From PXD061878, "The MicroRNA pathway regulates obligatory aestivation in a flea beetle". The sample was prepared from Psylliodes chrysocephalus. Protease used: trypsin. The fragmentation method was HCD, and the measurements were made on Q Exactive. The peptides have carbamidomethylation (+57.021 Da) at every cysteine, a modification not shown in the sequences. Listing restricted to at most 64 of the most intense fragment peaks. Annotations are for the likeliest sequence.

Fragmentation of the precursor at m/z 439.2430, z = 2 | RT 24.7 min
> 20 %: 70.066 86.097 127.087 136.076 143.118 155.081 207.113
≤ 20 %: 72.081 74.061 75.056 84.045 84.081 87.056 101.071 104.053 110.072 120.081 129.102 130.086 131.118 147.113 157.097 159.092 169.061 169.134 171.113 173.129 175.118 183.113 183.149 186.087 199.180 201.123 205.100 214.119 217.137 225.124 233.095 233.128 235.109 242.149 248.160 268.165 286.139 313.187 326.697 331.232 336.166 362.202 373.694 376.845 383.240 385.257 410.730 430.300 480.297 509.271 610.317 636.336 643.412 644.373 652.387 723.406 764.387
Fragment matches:
y1	147.113
y5	636.336
y6	764.387
b2	242.149
y1-H2O	129.102
y1-NH3	130.086
y6-H2O^2+	373.694
b2-NH3	225.124
imm(V)	72.081
imm(E-H2O)	84.045
imm(K-NH3)	84.081
imm(L/I)	86.097
imm(N)	87.056
imm(Q)	101.071
imm(F)	120.081
Best hit: IQVNFEK
Est. probability: 50%